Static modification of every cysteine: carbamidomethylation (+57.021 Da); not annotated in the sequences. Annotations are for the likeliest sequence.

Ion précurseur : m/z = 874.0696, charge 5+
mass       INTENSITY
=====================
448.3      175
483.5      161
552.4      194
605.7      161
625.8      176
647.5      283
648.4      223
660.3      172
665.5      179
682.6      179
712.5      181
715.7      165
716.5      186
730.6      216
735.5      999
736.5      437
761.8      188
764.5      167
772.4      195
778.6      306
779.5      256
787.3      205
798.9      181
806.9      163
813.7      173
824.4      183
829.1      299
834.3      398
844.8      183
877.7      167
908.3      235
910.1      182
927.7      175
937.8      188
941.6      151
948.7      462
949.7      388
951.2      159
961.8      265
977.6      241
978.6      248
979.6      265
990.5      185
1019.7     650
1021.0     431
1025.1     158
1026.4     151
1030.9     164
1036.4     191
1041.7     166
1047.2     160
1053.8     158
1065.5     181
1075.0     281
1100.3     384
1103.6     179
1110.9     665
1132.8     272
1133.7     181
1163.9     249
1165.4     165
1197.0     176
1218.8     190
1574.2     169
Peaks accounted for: no assignments
ID: no peptide assigned

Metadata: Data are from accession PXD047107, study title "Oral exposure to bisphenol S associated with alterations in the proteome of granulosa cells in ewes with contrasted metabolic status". Derived from Ovis aries. Experimental condition: strain: Ile-de-France; material: granulosa cells from preovulatory follicles; fraction: gel band 1. Enzyme used for proteolysis: trypsin. Mass spectrometer used: LTQ Orbitrap Velos. Fragment masses are of low resolution, good to about 0.5 m/z.